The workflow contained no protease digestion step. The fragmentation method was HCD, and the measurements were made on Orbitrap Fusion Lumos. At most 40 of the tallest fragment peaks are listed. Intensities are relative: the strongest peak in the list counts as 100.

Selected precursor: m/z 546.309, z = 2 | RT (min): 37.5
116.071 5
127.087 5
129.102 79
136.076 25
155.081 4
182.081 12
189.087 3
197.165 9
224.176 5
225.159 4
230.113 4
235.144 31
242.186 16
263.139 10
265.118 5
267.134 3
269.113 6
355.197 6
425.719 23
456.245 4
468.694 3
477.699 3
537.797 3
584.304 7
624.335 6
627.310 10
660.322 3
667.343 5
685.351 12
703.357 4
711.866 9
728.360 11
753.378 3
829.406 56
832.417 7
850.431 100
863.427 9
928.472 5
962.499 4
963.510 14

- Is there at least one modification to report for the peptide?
  None.

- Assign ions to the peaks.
  * 267.134 = y2+
* 624.335 = y5+
* 753.378 = y6+
* 850.431 = y7+
* 425.719 = y7++
* 963.510 = y8+
* 242.186 = b2+
* 832.417 = y7-H2O+
* 224.176 = b2-H2O+
* 225.159 = b2-NH3+
* 537.797 = precursor-NH3++
* 355.197 = int. PEK
* 456.245 = int. PEKT
* 584.304 = int. PEKTQ
* 685.351 = int. PEKTQT

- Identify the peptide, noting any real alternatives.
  {"KLPEKTQTF": "99%"}
Probable second peptide in the scan: YVTTSTRTY, charge 2, m/z 546.27; its peaks: y1+ 182.081, b2+ 263.139, y5+ 627.310, y6+ 728.360, y7+ 829.406, y8+ 928.472